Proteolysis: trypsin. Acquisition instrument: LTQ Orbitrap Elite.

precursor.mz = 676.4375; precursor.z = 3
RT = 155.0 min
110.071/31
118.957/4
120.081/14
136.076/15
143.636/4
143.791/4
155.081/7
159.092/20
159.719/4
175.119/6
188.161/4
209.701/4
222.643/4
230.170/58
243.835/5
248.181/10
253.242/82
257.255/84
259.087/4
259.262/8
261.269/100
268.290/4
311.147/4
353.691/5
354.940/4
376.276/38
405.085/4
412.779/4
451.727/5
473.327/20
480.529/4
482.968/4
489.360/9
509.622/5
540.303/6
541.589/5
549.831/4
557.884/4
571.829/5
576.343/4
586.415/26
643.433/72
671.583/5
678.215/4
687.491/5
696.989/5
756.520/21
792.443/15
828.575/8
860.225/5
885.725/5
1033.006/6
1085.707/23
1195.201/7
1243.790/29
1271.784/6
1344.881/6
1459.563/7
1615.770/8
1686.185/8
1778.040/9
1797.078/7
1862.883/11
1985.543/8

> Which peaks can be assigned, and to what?
376.276 is y1 +K[TMT6plex], 489.360 is y2 +I, 586.415 is y3 +P, 643.433 is y4 +G, 756.520 is y5 +I, 828.575 is b3 +[TMT6plex]-K[TMT6plex]QL, 1085.707 is b6 +LSG, 1271.784 is b7 +W, 687.491 is a2, 1243.790 is a7, 159.092 is W immonium, 230.170 is intact tag

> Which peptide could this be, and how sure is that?
[TMT6plex]-K[TMT6plex]QLLSGWIGPIK[TMT6plex]
Confidence: near certain, 99%

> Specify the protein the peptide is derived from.
Neural cell adhesion molecule (MGAL_10B029499, A0A8B6EE91), residues 664 to 675.

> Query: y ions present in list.
y1, y2, y3, y4 and y5.

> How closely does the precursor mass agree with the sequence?
Against the calculated m/z of 676.4377, the error is -0.2 ppm.

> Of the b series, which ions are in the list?
b3, b6 and b7.